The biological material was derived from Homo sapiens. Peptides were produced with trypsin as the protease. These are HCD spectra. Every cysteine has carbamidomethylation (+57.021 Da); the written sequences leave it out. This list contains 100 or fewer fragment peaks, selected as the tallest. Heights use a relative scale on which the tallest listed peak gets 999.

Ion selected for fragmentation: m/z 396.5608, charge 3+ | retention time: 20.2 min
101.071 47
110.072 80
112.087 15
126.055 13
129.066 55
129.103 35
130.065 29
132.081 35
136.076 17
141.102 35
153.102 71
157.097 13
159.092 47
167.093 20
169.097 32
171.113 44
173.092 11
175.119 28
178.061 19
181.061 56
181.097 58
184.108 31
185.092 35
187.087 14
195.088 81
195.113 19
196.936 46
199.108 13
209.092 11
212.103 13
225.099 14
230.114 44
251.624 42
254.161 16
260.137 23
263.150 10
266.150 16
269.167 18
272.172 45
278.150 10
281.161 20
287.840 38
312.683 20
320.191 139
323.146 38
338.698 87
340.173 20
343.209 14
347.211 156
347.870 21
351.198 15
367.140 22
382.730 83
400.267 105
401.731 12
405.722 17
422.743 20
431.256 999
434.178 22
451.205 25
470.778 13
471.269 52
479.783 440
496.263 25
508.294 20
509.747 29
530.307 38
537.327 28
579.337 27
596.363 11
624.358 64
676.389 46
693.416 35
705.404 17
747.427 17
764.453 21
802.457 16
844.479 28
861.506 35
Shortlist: {"GATPPAPPRAPR": "near certain"}
Error: +2.9 ppm
Share of listed intensity explained: 67%
Source protein: Sterile alpha motif domain-containing protein 1 (SAMD1, Q6SPF0)
Taxon: Homo sapiens
Labelled peaks: 175.119: y1 | 272.172: y2 | 343.209: y3 | 596.363: y5 | 693.416: y6 | 347.211: y6²⁺ | 764.453: y7 | 382.730: y7²⁺ | 861.506: y8 | 431.256: y8²⁺ | 479.783: y9²⁺ | 320.191: y9³⁺ | 530.307: y10²⁺ | 129.066: b2 | 230.114: b3 | 254.161: y2-H2O | 579.337: y5-NH3 | 676.389: y6-NH3 | 338.698: y6-NH3²⁺ | 747.427: y7-NH3 | 844.479: y8-NH3 | 422.743: y8-NH3²⁺ | 471.269: y9-NH3²⁺ | 212.103: b3-H2O | 101.071: a2 | 141.102: int. PA-CO | 169.097: int. PA | 171.113: int. TP-CO | 173.092: int. AT | 181.097: int. TP-H2O | 195.113: int. PP | 199.108: int. TP | 266.150: int. PPA | 112.087: R-NH3 immonium